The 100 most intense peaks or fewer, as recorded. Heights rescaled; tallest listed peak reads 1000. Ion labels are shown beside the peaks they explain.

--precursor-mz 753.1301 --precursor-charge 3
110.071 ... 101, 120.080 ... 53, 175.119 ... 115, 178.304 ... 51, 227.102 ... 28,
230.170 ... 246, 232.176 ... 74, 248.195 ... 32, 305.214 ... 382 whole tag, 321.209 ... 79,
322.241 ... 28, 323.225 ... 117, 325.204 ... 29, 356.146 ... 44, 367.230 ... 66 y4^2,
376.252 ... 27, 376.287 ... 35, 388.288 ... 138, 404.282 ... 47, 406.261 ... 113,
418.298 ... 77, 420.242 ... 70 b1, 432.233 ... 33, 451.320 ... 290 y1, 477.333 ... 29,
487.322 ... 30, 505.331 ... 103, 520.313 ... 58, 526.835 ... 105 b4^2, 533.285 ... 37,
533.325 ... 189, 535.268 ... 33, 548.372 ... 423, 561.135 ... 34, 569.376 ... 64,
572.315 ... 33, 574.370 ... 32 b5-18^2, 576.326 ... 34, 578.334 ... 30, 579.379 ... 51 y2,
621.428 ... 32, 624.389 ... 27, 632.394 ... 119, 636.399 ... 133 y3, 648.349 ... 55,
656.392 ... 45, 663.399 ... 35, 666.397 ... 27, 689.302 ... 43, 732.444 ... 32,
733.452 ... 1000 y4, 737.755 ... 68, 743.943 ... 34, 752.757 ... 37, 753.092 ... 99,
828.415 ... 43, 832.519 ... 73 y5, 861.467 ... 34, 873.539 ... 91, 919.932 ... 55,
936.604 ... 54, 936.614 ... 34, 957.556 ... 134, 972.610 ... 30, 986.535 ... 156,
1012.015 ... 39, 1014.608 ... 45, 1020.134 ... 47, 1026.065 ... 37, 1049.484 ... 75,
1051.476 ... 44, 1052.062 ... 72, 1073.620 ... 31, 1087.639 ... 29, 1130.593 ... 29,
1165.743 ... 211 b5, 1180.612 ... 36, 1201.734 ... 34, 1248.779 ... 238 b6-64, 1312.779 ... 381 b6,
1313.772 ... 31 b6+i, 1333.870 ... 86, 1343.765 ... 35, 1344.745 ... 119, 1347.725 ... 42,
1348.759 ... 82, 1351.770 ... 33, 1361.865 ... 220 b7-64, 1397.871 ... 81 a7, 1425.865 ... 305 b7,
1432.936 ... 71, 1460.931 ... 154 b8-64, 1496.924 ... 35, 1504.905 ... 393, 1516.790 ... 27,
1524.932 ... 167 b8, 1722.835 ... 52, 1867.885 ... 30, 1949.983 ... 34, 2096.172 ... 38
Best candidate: (+304.21)-DK(+304.21)LSLM(+15.99)LVPGQK(+304.21)
Estimated probability: 0.98
Not ruled out: none
Modified residues: a TMTpro tag on the N-terminus, a TMTpro tag on K2, oxidation on M6 and a TMTpro tag on K12
Molecular formula: C83[13C]21H180N18[15N]6O27S
Error: -0.5 ppm
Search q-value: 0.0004
Organism: Mus musculus
Measured neutral mass: 2256.368 Da
Order not shown by the fragments: K2-S4

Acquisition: The material is from Mus musculus. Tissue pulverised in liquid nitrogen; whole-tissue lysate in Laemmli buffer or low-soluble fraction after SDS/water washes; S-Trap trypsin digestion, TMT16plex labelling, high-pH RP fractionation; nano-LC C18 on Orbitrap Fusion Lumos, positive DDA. Sample conditions: strain: C57BL/6J; genotype: wild type; mixed in run: ages 6, 15, 24 and 30 months. The proteins underwent trypsin digestion. The experiment used Orbitrap Fusion Lumos as its mass spectrometer.